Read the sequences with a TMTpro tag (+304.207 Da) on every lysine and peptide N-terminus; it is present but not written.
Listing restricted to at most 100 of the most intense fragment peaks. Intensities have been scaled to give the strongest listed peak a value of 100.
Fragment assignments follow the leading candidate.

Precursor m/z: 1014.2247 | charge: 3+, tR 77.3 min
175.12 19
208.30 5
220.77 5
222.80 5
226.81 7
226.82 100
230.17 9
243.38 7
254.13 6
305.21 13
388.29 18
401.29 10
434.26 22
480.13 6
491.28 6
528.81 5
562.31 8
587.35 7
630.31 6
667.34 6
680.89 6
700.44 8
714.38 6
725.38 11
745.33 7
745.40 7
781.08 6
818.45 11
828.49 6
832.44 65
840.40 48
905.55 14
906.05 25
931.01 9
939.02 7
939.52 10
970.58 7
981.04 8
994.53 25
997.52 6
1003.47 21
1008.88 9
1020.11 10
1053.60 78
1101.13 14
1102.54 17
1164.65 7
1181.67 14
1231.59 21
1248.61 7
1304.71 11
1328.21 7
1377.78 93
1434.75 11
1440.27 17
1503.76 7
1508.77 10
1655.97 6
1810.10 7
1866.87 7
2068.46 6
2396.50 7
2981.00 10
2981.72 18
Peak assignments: 175.12 is y1, 587.35 is y5, 700.44 is y6, 828.49 is y7, 1053.60 is y9, 1181.67 is y10, 1377.78 is y12, 1810.10 is y13, 905.55 is y13^2+, 1101.13 is y16^2+, 434.26 is b1, 491.28 is b2, 562.31 is b3, 725.38 is b4, 840.40 is b5, 1003.47 is b6, 1102.54 is b7, 1231.59 is b8, 832.44 is b9^2+, 994.53 is b12^2+, 939.52 is y8-NH3, 1164.65 is y10-NH3, 680.89 is y12-NH3^2+, 667.34 is PQQLAE internal, 305.21 is intact tag, 906.05 is y13^2+ M+1
Proposed peptide: EGAYDYVEKPVQPQQLAEIVR
Confidence: confident, 99%
Lower-ranked matches: nothing close
Modifications: only the fixed ones | Chemical formula: C125[13C]14H220N30[15N]4O41 | Precursor error: -0.1 ppm | Matched intensity: 59% | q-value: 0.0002 | Source protein: Acetoacetate metabolism regulatory protein atoC (atoC, Q6MMW8) | Organism: Bdellovibrio bacteriovorus | Residues the ladder does not order: P10-V11, P13-Q14, A17-V20

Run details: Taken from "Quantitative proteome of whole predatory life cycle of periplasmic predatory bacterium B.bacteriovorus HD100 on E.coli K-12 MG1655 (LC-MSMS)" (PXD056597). The sample comes from Bdellovibrio bacteriovorus HD100. Conditions of this sample: strain: HD100 and K-12 MG1655; material: cell pellet; genotype: wild type; medium: Ca/HEPES buffer. Enzyme used for proteolysis: trypsin. The instrument used was Orbitrap Fusion Lumos.